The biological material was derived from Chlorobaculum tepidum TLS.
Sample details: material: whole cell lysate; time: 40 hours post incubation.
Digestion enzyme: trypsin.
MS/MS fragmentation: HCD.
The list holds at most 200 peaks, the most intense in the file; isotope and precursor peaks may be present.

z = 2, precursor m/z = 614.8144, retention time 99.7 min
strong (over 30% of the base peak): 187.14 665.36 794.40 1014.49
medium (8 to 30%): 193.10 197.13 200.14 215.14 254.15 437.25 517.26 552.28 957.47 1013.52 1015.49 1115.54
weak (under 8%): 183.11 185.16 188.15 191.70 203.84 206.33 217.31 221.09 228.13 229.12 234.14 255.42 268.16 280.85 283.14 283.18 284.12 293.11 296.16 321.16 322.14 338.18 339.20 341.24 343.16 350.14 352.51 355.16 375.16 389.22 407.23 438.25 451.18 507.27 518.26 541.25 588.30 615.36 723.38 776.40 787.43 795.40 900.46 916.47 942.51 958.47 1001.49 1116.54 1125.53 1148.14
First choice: LTGYEIDVYR (confidence 99%)
Calculated monoisotopic mass: 1227.6136 Da
Mass error: +0.6 ppm
Backbone bonds with an ion: 8 of 9
From protein: Transcription termination/antitermination protein NusA (nusA, Q8KFT2)
Precursor neutral mass: 1227.614 Da
Stretches of unproven order: Y9-R10
Peak annotations:
y2 +YR	338.18
y3 +V	437.25
y4 +D	552.28
y5 +I	665.36
y6 +E	794.40
y7 +Y	957.47
y8 +G	1014.49
y9 +T	1115.54
b2 +LT	215.14
y2-NH3	321.16
y6-H2O	776.40
b2-H2O	197.13
b3-H2O	254.15
a2	187.14
internal GY-CO	193.10
internal GY	221.09
internal ID	229.12
internal YE	293.11
internal TGY	322.14
internal GYE	350.14
internal TGYE	451.18
a2 isotope	188.15
y3 isotope	438.25
y6 isotope	795.40
y7 isotope	958.47
y8 isotope	1015.49
y9 isotope	1116.54